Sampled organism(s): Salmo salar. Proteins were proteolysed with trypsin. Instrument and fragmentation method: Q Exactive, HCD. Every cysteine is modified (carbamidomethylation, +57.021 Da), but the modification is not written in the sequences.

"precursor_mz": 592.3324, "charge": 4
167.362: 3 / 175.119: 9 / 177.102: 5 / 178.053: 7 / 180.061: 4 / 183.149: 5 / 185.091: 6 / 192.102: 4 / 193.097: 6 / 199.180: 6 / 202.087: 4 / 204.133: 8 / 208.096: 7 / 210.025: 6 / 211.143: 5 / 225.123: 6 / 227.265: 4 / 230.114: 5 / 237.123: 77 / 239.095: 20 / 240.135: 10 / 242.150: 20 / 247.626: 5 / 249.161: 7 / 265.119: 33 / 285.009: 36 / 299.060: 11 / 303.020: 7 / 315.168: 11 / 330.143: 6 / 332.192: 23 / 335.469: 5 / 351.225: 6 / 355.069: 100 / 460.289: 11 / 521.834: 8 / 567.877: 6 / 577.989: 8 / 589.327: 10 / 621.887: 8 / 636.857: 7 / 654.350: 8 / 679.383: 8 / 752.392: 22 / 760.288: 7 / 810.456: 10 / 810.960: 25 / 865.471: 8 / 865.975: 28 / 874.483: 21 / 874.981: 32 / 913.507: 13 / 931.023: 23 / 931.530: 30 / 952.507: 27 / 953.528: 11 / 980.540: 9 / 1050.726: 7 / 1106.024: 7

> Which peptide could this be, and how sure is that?
IQTYLQSTRPIISLYEKQGK (prob. 99%)

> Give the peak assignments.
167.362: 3 ? / 175.119: 9 ? / 177.102: 5 ? / 178.053: 7 ? / 180.061: 4 ? / 183.149: 5 ? / 185.091: 6 ? / 192.102: 4 ? / 193.097: 6 ? / 199.180: 6 ? / 202.087: 4 ? / 204.133: 8 y2+ / 208.096: 7 ? / 210.025: 6 ? / 211.143: 5 ? / 225.123: 6 b2-NH3+ / 227.265: 4 ? / 230.114: 5 ? / 237.123: 77 ? / 239.095: 20 ? / 240.135: 10 ? / 242.150: 20 b2+ / 247.626: 5 ? / 249.161: 7 ? / 265.119: 33 ? / 285.009: 36 ? / 299.060: 11 ? / 303.020: 7 ? / 315.168: 11 y3-NH3+ / 330.143: 6 ? / 332.192: 23 y3+ / 335.469: 5 ? / 351.225: 6 ? / 355.069: 100 ? / 460.289: 11 y4+ / 521.834: 8 ? / 567.877: 6 ? / 577.989: 8 ? / 589.327: 10 y5+ / 621.887: 8 ? / 636.857: 7 ? / 654.350: 8 ? / 679.383: 8 ? / 752.392: 22 y6+ / 760.288: 7 ? / 810.456: 10 y14++ / 810.960: 25 ? / 865.471: 8 y7+ / 865.975: 28 y15-NH3++ / 874.483: 21 y15++ / 874.981: 32 y15++ iso1 / 913.507: 13 ? / 931.023: 23 y16++ / 931.530: 30 y16++ iso1 / 952.507: 27 y8+ / 953.528: 11 ? / 980.540: 9 ? / 1050.726: 7 ? / 1106.024: 7 ?

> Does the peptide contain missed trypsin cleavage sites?
missed=1; after K17.

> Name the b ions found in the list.
b2.